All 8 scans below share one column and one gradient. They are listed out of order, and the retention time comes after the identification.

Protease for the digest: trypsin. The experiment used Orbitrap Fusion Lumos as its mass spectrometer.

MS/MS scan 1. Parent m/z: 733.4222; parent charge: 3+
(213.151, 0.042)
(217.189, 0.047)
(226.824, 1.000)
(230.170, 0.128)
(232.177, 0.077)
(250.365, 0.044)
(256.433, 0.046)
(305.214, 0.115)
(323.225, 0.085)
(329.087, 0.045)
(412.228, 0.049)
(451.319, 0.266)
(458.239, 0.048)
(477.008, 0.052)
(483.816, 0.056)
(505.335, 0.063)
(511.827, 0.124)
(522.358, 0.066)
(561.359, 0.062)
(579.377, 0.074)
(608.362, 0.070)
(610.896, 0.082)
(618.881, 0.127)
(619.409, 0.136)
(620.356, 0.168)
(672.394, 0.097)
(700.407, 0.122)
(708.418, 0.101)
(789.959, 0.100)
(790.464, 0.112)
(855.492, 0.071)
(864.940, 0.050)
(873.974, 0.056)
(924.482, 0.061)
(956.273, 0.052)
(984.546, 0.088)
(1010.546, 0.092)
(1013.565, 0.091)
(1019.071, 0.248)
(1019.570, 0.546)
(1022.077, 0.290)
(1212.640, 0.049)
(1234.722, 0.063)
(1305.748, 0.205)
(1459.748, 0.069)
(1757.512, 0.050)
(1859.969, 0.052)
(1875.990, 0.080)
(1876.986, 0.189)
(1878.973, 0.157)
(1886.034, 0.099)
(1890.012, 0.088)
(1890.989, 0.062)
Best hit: [TMTpro]-SIDK[TMTpro]YQFQ[Deamidated]QK[TMTpro]
Chance of being right: 98%
Ions assigned: 305.21 = cleaved tag, 451.32 = y1, 505.34 = b2, 579.38 = y2, 608.36 = b5++, 620.36 = b3, 672.39 = b6++, 708.42 = y3, 789.96 = y7++, 790.46 = y7++ M+1, 855.49 = y4
Eluted at 59.0 min

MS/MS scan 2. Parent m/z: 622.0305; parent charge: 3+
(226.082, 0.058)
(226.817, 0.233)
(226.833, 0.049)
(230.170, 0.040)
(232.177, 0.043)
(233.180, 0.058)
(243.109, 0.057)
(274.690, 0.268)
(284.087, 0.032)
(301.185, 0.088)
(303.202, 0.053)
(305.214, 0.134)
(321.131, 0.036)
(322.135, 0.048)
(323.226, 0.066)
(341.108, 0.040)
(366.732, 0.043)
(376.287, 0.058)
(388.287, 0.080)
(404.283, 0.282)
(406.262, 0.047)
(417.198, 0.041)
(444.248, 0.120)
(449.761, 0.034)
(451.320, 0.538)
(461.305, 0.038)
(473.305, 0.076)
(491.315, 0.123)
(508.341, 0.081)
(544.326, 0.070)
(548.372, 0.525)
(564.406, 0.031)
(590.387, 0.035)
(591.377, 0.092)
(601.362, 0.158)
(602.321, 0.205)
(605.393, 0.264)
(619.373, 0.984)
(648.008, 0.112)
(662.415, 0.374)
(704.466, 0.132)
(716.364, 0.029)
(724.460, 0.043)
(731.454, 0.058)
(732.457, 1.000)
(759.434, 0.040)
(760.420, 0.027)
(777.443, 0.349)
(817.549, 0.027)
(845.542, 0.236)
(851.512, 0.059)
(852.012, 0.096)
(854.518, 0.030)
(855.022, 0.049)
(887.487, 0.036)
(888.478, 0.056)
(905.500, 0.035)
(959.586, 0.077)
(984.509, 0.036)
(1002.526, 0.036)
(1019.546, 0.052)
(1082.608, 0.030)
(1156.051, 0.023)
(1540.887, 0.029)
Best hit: [TMTpro]-VSQLINQN[Deamidated]GGPK[TMTpro]
Chance of being right: 99%
Ions assigned: 243.11 = internal NQ, 274.69 = y2++, 303.20 = y3++, 305.21 = cleaved tag, 376.29 = a1, 404.28 = b1, 451.32 = y1, 473.31 = b2-H2O, 491.32 = b2, 548.37 = y2, 591.38 = a3, 601.36 = b3-H2O, 605.39 = y3, 619.37 = b3, 662.42 = y4, 704.47 = a4, 732.46 = b4, 760.42 = y5-NH3, 777.44 = y5, 817.55 = a5, 845.54 = b5, 888.48 = y6-NH3, 905.50 = y6, 959.59 = b6, 1002.53 = y7-NH3, 1019.55 = y7
Eluted at 61.1 min

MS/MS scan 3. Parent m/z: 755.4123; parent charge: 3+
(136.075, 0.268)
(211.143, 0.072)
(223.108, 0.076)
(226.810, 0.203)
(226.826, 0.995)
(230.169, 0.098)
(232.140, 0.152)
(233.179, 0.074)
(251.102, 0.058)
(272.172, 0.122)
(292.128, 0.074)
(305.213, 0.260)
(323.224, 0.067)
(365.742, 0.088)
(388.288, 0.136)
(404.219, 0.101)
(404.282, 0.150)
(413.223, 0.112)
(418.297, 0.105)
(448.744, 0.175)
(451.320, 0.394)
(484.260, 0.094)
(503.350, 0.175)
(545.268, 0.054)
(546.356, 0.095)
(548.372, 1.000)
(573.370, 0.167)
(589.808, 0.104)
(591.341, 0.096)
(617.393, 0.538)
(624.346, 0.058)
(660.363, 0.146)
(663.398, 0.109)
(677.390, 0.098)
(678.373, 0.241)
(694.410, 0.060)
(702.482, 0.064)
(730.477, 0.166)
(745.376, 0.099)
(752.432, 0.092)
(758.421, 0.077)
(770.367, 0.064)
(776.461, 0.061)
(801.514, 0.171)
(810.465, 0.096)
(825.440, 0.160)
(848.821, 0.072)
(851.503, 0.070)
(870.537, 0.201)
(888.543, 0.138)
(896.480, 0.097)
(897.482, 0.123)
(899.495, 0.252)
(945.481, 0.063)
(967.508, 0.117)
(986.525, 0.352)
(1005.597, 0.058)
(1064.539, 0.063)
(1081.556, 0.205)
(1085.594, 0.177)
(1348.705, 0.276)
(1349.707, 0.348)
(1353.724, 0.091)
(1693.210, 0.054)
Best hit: [TMTpro]-SAGASFAANPLYFDPK[TMTpro]
Chance of being right: 99%
Ions assigned: 136.08 = immonium Y, 305.21 = cleaved tag, 451.32 = y1, 548.37 = y2, 591.34 = b4, 660.36 = b5-H2O, 663.40 = y3, 678.37 = b5, 810.47 = y4, 825.44 = b6, 896.48 = b7, 967.51 = b8, 1064.54 = b9-NH3, 1081.56 = b9
Eluted at 81.1 min

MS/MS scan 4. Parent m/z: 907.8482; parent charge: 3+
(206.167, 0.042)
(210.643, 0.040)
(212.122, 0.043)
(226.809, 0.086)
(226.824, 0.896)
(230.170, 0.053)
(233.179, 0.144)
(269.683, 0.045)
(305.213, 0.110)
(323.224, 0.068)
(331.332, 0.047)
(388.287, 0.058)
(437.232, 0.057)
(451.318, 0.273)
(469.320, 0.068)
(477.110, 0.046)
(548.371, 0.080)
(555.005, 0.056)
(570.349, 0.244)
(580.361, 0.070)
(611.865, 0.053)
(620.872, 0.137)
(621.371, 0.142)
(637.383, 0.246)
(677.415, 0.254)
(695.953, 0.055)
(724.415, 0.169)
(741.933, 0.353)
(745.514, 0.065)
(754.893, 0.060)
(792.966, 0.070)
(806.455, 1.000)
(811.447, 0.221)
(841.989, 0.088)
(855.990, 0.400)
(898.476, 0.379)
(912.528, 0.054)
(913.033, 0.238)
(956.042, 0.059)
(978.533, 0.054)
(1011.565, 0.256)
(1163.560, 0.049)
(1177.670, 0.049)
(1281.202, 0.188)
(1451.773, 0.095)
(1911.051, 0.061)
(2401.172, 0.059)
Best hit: [TMTpro]-K[TMTpro]SLSDTLEEVLSSSGEK[TMTpro]
Chance of being right: 99%
Ions assigned: 305.21 = cleaved tag, 451.32 = y1, 469.32 = b3++, 570.35 = b5++, 580.36 = y2, 611.87 = b6-H2O++, 620.87 = b6++, 621.37 = b6++ M+1, 637.38 = y3, 677.42 = b7++, 724.42 = y4, 741.93 = b8++, 806.46 = b9++, 811.45 = y5, 855.99 = b10++, 898.48 = y6, 912.53 = b11++, 956.04 = b12++, 1011.57 = y7
Eluted at 85.2 min

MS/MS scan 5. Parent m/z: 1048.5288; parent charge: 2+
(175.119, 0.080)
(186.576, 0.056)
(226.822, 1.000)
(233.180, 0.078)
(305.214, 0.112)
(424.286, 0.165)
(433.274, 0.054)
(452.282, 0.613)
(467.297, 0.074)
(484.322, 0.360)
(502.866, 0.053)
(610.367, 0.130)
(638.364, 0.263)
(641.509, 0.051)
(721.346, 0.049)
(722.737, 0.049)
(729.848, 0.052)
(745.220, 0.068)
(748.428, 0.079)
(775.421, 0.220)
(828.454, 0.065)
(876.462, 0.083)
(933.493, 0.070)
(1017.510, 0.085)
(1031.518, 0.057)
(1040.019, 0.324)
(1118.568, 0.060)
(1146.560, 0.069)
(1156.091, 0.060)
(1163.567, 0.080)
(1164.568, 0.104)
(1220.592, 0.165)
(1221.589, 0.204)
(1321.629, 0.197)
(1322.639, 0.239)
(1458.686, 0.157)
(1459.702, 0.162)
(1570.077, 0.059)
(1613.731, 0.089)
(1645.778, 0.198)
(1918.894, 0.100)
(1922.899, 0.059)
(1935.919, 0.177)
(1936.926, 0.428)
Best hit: [TMTpro]-FWHTGN[Deamidated]GYTNEPVLR
Chance of being right: 85%
Ions assigned: 175.12 = y1, 305.21 = cleaved tag, 424.29 = a1, 452.28 = b1, 467.30 = y4-NH3, 484.32 = y4, 610.37 = a2, 638.36 = b2, 721.35 = y13-NH3++, 729.85 = y13++, 775.42 = b3, 828.45 = y7, 876.46 = b4, 933.49 = b5, 1031.52 = y9-NH3, 1040.02 = prec-NH3++, 1146.56 = y10-NH3, 1163.57 = y10, 1164.57 = y10 M+1, 1220.59 = y11, 1221.59 = y11 M+1, 1321.63 = y12, 1322.64 = y12 M+1, 1458.69 = y13, 1459.70 = y13 M+1
Eluted at 68.6 min

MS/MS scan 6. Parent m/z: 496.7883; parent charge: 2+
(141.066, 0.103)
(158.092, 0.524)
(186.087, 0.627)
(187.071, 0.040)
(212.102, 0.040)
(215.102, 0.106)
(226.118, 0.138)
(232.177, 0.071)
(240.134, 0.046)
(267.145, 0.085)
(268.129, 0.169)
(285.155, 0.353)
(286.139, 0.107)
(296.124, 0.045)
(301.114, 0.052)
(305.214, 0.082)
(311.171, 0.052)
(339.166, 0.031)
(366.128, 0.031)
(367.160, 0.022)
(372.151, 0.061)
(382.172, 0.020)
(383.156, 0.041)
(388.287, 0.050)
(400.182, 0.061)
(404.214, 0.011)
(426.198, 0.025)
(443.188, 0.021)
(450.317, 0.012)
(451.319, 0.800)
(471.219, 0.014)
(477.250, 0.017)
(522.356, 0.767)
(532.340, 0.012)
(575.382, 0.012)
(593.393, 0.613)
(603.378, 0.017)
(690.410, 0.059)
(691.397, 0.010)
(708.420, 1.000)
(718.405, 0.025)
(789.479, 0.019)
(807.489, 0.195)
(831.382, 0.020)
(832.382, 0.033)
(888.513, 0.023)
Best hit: NAVDAAK[TMTpro]
Chance of being right: 98%
Ions assigned: 158.09 = a2, 186.09 = b2, 187.07 = internal DA, 215.10 = internal VD, 267.15 = b3-H2O, 268.13 = b3-NH3, 285.16 = b3, 286.14 = internal AVD, 305.21 = cleaved tag, 382.17 = b4-H2O, 383.16 = b4-NH3, 400.18 = b4, 451.32 = y1, 471.22 = b5, 522.36 = y2, 575.38 = y3-H2O, 593.39 = y3, 690.41 = y4-H2O, 691.40 = y4-NH3, 708.42 = y4, 789.48 = y5-H2O, 807.49 = y5
Eluted at 29.0 min

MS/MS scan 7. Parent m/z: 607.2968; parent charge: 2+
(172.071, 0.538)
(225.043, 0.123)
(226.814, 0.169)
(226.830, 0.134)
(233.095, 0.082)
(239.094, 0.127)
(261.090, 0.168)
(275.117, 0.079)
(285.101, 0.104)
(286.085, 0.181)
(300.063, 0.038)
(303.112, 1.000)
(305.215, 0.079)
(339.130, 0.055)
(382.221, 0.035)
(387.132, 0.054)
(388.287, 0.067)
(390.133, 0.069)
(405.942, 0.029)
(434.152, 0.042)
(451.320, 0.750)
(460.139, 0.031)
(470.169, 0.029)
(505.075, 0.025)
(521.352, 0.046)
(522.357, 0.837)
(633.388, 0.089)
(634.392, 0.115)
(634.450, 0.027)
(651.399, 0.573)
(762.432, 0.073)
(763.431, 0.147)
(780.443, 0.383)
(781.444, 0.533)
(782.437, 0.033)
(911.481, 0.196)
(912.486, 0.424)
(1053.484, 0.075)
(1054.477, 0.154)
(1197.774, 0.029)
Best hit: NGMMEEAK[TMTpro]
Chance of being right: 99%
Ions assigned: 172.07 = b2, 233.10 = internal ME-CO, 261.09 = internal ME, 275.12 = a3, 285.10 = b3-H2O, 286.09 = b3-NH3, 303.11 = b3, 305.22 = cleaved tag, 390.13 = internal MEE, 434.15 = b4, 451.32 = y1, 522.36 = y2, 633.39 = y3-H2O, 651.40 = y3, 762.43 = y4-H2O, 780.44 = y4, 911.48 = y5
Eluted at 38.7 min

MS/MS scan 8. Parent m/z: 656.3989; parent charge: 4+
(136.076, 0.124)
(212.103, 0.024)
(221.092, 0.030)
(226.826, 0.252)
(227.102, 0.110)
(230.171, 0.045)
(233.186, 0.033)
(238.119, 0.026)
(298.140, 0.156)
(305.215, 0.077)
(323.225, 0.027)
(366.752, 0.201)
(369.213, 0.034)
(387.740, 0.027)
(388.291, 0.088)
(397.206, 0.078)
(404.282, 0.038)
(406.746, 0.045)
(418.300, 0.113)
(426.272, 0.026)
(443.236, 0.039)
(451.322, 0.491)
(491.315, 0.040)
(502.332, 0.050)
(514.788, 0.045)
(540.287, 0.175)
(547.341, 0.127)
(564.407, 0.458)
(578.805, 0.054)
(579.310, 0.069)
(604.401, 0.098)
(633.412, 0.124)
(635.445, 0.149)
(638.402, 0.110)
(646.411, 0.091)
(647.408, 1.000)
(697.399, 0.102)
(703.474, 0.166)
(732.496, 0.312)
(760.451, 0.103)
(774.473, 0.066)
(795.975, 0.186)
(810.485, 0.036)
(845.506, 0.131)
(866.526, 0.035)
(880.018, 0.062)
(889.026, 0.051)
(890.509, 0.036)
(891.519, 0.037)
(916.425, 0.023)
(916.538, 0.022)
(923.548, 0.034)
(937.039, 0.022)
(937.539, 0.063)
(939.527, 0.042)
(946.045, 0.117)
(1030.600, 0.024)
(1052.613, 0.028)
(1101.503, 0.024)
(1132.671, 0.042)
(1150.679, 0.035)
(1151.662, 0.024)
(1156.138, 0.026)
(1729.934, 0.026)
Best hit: [TMTpro]-IEVGASK[TMTpro]PEAVSNPALK[TMTpro]
Chance of being right: 99%
Ions assigned: 212.10 = internal NP, 227.10 = internal PE, 298.14 = internal PEA, 305.22 = cleaved tag, 366.75 = y4++, 397.21 = internal PEAV, 418.30 = b1, 451.32 = y1, 547.34 = b2, 564.41 = y2, 635.45 = y3, 638.40 = b7-H2O++, 646.41 = b3, 647.41 = b7++, 732.50 = y4, 760.45 = b9++, 774.47 = b5, 795.98 = b10++, 845.51 = b11++, 880.02 = b12-H2O++, 889.03 = b12++, 916.54 = y6-NH3, 937.04 = b13-H2O++, 937.54 = b13-NH3++, 946.05 = b13++
Eluted at 64.0 min